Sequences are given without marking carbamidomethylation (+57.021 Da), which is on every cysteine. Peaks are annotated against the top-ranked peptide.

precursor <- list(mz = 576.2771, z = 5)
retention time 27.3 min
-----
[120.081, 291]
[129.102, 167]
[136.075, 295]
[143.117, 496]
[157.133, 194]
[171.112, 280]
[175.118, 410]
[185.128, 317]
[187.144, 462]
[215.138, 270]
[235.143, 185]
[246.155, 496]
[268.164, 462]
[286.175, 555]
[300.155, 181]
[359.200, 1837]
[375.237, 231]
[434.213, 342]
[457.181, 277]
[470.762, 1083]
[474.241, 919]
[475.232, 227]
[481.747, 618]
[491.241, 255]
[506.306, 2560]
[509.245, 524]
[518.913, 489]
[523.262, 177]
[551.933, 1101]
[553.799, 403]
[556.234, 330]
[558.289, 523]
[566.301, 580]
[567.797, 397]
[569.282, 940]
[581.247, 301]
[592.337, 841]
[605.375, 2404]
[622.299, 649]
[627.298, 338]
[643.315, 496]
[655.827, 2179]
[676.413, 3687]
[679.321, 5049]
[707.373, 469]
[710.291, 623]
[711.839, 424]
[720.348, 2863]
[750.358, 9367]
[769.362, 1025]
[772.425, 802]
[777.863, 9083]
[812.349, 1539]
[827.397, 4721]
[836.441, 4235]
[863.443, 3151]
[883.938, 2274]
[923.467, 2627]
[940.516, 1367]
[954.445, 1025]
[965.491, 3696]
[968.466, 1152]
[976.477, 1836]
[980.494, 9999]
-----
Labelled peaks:
y13++ 777.86
y14++ 827.40
y12++ 720.35
y15++ 883.94
y11++ 655.83
b7 812.35
y17-NH3++ 968.47
y14+++ 551.93
b4 509.25
y2 246.16
y13+++ 518.91
y12-NH3++ 711.84
y1 175.12
y9-H2O++ 553.80
immonium Y 136.08
a2 235.14
internal LGE 300.16
Possible peptides:
- YVVM[+15.9949]STDLGELVDEGEDNRHKVEAR, highly likely, 90%
Modifications: oxidation on M4; Elemental formula: C120H193N35O45S; Mass error: -4.1 ppm

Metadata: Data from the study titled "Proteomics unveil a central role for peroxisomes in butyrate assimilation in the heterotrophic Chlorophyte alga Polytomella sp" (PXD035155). The sample originates from Polytomella sp. SAG 198.80. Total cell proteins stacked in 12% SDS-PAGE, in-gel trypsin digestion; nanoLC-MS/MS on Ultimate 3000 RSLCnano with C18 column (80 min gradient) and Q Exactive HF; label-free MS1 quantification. Experimental condition: strain: SAG 198.80; material: cells; medium: HBP medium with butyrate (1 gC/L); time: exponential growth phase. Enzyme used for proteolysis: trypsin. Spectra from Q Exactive HF.